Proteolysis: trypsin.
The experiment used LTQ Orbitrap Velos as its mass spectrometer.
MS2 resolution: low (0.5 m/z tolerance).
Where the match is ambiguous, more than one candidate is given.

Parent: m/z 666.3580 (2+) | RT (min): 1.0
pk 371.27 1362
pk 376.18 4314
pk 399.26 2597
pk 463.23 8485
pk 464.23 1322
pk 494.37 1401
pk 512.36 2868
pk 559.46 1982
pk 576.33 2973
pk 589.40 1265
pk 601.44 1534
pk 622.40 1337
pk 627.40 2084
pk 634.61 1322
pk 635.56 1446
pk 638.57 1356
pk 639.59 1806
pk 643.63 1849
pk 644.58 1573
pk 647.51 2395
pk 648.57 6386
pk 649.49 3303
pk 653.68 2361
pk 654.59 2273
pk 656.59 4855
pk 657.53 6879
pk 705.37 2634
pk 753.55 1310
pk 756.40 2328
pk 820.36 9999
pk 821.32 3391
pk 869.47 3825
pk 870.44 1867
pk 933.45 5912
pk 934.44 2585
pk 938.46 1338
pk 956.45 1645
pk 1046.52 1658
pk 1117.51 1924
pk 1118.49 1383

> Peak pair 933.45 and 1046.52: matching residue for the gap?
Between the peaks lies a gap of 113.07, matching leucine or isoleucine (L/I), for which the residue mass is 113.08.

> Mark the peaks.
- 371.27: a4
- 376.18: y3
- 399.26: b4
- 463.23: y4
- 464.23: y4 13C
- 494.37: b5-H2O
- 512.36: b5
- 559.46: y10++
- 576.33: y5
- 627.40: b6
- 657.53: precursor-H2O++
- 705.37: y6
- 756.40: b7
- 820.36: y7
- 821.32: y7 13C
- 869.47: b8
- 870.44: b8 13C
- 933.45: y8
- 934.44: y8 13C
- 938.46: b9-H2O
- 956.45: b9
- 1046.52: y9
- 1117.51: y10
- 1118.49: y10 13C

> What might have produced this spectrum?
ITALLDELSSNR [99%]

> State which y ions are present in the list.
y3, y4, y5, y6, y7, y8, y9 and y10.

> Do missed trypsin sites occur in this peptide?
No missed cleavages.